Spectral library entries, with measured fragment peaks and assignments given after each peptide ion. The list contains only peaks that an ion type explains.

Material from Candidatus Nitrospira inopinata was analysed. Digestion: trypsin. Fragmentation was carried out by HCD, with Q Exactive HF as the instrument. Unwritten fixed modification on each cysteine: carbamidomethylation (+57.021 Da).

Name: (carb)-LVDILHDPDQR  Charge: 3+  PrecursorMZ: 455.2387
303.178 | 1.00 [y_2]; 515.258 | 0.79 [y_4]; 129.103 | 0.69 [a_1]; 157.098 | 0.36 [b_1]; 384.176 | 0.34 [y_6^2]; 767.344 | 0.30 [y_6]
110.072 | 0.28 [immonium H]; 253.094 | 0.26 [HD internal]; 630.285 | 0.23 [y_5]; 201.124 | 0.21 [DI-CO internal]; 554.774 | 0.18 [y_9^2]; 440.718 | 0.15 [y_7^2]
328.187 | 0.14 [VDI internal]; 229.119 | 0.14 [DI internal]; 251.151 | 0.12 [LH internal]; 465.174 | 0.11 [HDPD internal]; 880.428 | 0.11 [y_7]; 366.178 | 0.10 [LHD internal]
604.309 | 0.09 [y_10^2]; 479.263 | 0.08 [DILH internal]; 175.119 | 0.07 [y_1]; 215.103 | 0.07 [VD internal]; 286.151 | 0.05 [y_2-NH3]; 497.259 | 0.05 [y_8^2]
498.230 | 0.03 [y_4-NH3]; 223.156 | 0.03 [LH-CO internal]; 285.168 | 0.03 [y_2-H2O]; 364.235 | 0.02 [ILH internal]; 256.166 | 0.02 [b_2]; 418.206 | 0.02 [y_3]
342.203 | 0.02 [DIL internal]; 187.108 | 0.02 [VD-CO internal]; 993.510 | 0.01 [y_8]; 441.273 | 0.01 [VDIL internal]; 546.262 | 0.01 [y_9-NH3^2]; 112.087 | 0.01 [immonium R-NH3]
Reliability: probable

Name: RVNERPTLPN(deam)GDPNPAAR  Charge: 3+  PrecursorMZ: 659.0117
625.343 | 1.00 [y_6]; 589.819 | 0.87 [b_10^2]; 675.843 | 0.82 [b_12^2]; 797.392 | 0.27 [y_8]; 175.119 | 0.24 [y_1]; 781.391 | 0.14 [b_14^2]
653.334 | 0.13 [p-NH3^3]; 1009.471 | 0.09 [y_10]; 667.330 | 0.09 [b_12-NH3^2]; 505.240 | 0.08 [y_10^2]; 581.307 | 0.07 [b_10-NH3^2]; 499.263 | 0.07 [b_4]
949.526 | 0.07 [b_8-NH3]; 385.136 | 0.06 [PN(deam)GD internal]; 836.438 | 0.05 [b_7-NH3]; 328.186 | 0.05 [b_5^2]; 414.247 | 0.05 [y_4]; 397.220 | 0.05 [y_4-NH3]
912.420 | 0.04 [y_9]; 212.103 | 0.04 [PN internal]; 900.957 | 0.04 [b_17^2]; 860.419 | 0.03 [y_16^2]; 532.307 | 0.03 [b_9^2]; 653.005 | 0.03 [p-H2O^3]
158.093 | 0.03 [y_1-NH3]; 608.316 | 0.03 [y_6-NH3]; 483.779 | 0.03 [b_8^2]
Reliability: confident

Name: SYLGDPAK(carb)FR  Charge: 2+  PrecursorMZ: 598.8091
223.108 | 1.00 [a_2]; 661.379 | 0.64 [y_5]; 251.103 | 0.50 [b_2]; 86.097 | 0.35 [immonium L/I]; 833.428 | 0.19 [y_7]; 644.353 | 0.14 [y_5-NH3]
136.076 | 0.13 [immonium Y]; 286.140 | 0.11 [LGD internal]; 175.119 | 0.11 [y_1]; 331.193 | 0.10 [y_5^2]; 816.401 | 0.08 [y_7-NH3]; 946.512 | 0.07 [y_8]
929.486 | 0.06 [y_8-NH3]; 120.081 | 0.05 [immonium F]; 322.188 | 0.05 [y_2]; 171.113 | 0.05 [LG internal]; 776.406 | 0.04 [y_6]; 364.188 | 0.04 [b_3]
564.327 | 0.03 [y_4]; 493.289 | 0.02 [y_3]; 340.199 | 0.02 [PAK(carb) internal]; 213.088 | 0.02 [DP internal]
Reliability: probable